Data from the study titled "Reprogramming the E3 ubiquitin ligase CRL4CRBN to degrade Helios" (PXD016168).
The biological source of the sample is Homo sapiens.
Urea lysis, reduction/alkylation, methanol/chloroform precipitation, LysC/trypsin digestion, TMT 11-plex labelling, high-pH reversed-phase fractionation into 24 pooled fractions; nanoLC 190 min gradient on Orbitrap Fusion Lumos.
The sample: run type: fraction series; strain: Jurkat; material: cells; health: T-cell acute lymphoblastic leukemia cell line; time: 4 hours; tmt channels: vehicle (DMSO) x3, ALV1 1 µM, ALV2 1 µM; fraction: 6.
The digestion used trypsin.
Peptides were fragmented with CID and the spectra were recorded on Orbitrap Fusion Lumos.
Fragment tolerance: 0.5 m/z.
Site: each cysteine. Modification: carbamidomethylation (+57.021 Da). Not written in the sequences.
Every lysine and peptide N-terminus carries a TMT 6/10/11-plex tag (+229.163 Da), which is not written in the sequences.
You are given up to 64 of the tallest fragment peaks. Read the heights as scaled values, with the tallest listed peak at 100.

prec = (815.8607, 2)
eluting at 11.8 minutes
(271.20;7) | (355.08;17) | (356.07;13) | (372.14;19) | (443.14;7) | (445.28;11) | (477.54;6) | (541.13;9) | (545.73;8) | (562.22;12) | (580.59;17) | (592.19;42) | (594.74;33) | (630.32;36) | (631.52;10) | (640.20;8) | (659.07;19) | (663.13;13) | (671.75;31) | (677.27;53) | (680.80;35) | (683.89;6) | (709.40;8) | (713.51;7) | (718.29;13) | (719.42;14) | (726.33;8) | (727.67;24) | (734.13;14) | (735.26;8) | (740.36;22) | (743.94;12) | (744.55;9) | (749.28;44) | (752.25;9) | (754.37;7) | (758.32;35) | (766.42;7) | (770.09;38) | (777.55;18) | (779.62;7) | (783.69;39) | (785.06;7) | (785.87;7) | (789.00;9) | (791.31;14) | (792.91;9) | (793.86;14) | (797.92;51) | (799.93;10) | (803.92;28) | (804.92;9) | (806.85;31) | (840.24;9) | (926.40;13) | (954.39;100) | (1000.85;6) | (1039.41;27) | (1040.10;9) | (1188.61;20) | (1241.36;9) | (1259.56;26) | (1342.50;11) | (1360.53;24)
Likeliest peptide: CSDAAGYPHATHD 99%
Molecular formula: C65[13C]4H100N19[15N]O24S
Mass error: +1.5 ppm
Backbone bonds with an ion: 9 of 12
From protein: Poly(rC)-binding protein 1 (PCBP1, Q15365)
Location: 201-213
Taxon: Homo sapiens
Precursor neutral mass: 1629.707 Da
Peptide ends: one end was not made by the enzyme
Ion assignments: b7 954.39, y6 677.27, b12(2+) 749.28, b3 592.19, b10(2+) 630.32, b11(2+) 680.80, b9(2+) 594.74, prec-H2O(2+) 806.85, y10 1039.41, b10 1259.56, b11 1360.53, b9 1188.61, y3 372.14, y3-NH3 355.08, b6 791.31, a7 926.40, b4 663.13, y5-H2O 562.22, b11-H2O 1342.50, y7 840.24, y12 1241.36, y2 271.20, y4 443.14